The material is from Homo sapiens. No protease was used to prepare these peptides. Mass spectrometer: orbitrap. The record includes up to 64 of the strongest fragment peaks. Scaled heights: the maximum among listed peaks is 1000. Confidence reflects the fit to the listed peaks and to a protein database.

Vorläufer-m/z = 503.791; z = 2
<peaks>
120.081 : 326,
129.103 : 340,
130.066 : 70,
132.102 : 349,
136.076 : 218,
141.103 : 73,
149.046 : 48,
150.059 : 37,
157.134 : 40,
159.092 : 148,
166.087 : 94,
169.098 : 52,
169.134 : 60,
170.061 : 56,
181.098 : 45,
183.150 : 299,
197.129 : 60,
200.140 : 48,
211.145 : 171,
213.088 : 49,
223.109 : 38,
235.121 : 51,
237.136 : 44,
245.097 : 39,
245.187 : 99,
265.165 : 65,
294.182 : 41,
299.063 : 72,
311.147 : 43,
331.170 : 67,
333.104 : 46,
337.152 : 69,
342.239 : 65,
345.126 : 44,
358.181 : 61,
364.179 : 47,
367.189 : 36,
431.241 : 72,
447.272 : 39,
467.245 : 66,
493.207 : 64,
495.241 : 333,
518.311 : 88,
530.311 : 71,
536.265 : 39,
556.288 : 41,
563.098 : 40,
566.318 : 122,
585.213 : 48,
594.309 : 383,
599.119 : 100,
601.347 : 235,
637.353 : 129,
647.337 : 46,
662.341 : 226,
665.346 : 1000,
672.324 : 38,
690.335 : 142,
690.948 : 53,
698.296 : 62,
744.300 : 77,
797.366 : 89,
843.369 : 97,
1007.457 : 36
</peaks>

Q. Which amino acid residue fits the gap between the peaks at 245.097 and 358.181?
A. Observed 113.084, residue mass 113.084, matched to leucine or isoleucine (L/I).

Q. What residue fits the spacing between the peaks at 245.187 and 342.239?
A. The difference is 97.052, which corresponds to proline (P), residue mass 97.053.

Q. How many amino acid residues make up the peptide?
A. 9 residues long.

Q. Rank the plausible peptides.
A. {"M(ox)PLHVAPLL": "high"}

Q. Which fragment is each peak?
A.
132.102  y1
181.098  b2-CH4SO
245.097  b2
245.187  y2
294.182  b3-CH4SO
342.239  y3
358.181  b3
431.241  b4-CH4SO
447.272  internal-PLHV
467.245  a4
495.241  b4
518.311  internal-PLHVA
530.311  b5-CH4SO
566.318  a5
594.309  b5
601.347  b6-CH4SO
637.353  a6
647.337  b6-H2O
665.346  b6

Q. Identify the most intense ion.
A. The peak at m/z 665.346 comes from b6, that is, the first 6 residues (MPLHVA), charge 1+.

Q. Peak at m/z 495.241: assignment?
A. The identity of the m/z 495.241 peak is b4: the first 4 residues (MPLH), charge 1+.

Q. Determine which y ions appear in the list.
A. y1, y2 and y3.